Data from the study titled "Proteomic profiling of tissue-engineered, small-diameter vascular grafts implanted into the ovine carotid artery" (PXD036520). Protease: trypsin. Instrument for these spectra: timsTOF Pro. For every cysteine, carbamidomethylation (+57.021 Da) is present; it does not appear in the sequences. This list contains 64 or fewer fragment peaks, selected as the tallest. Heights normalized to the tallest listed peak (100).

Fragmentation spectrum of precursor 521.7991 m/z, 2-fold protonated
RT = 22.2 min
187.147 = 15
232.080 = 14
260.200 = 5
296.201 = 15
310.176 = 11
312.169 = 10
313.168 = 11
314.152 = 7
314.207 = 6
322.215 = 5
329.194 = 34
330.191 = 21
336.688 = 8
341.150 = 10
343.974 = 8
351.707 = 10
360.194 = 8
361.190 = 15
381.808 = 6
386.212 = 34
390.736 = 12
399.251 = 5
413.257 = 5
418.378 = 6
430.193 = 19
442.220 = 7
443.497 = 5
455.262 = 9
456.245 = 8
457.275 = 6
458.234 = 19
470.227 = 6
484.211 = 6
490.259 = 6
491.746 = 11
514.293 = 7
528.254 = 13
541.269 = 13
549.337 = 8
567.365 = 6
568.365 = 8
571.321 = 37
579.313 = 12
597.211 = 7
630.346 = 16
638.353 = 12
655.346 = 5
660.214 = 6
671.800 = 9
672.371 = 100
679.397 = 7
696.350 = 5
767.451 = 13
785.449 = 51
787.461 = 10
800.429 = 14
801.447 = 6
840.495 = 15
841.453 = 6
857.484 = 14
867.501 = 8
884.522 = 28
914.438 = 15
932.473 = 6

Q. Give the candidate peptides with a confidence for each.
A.
1) GTVITIEGPR	0.99

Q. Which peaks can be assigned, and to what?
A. 672.371 (y6), 785.449 (y7), 571.321 (y5), 329.194 (y3), 884.522 (y8), 458.234 (y4), 312.169 (y3-NH3), 336.688 (y6^2+), 867.501 (y8-NH3), 314.207 (int. TVI), 655.346 (y6-NH3)

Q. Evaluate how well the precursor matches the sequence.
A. Theoretical m/z 521.7982; mass error +1.7 ppm.